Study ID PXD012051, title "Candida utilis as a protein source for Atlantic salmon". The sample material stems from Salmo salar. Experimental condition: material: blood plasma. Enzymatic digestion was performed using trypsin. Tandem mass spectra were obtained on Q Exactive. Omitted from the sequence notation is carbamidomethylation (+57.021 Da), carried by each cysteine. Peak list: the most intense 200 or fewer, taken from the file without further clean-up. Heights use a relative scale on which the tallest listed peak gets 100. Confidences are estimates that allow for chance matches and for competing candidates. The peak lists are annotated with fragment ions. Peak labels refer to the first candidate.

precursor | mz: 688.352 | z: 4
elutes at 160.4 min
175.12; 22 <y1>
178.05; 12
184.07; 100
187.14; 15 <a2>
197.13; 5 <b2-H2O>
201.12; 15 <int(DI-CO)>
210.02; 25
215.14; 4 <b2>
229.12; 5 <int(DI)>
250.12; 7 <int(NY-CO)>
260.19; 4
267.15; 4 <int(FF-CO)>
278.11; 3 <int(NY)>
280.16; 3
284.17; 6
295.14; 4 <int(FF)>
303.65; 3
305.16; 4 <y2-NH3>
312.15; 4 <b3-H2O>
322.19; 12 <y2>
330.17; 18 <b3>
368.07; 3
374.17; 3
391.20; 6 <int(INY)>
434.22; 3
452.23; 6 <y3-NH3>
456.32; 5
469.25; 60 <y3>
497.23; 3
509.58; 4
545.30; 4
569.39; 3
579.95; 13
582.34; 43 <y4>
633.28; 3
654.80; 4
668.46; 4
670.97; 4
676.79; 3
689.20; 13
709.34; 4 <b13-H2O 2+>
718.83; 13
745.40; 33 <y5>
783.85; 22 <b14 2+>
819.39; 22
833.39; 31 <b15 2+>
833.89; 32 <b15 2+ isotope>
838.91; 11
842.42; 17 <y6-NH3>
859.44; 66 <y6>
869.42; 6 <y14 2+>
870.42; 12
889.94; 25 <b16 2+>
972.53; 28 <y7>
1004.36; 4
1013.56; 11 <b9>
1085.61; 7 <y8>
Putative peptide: ITDIVKDLDPDTAMVLINYIFFR with a potassium ion in place of a proton (+37.956 Da); the site is not settled
Certainty: 0.90
Runners-up: none close
Protein: Alpha-1-antitrypsin homolog (LOC106608112, A0A1S3SAE4)
Position in protein: 201-223
Protein's organism: Salmo salar
Observed mass: 2749.379 Da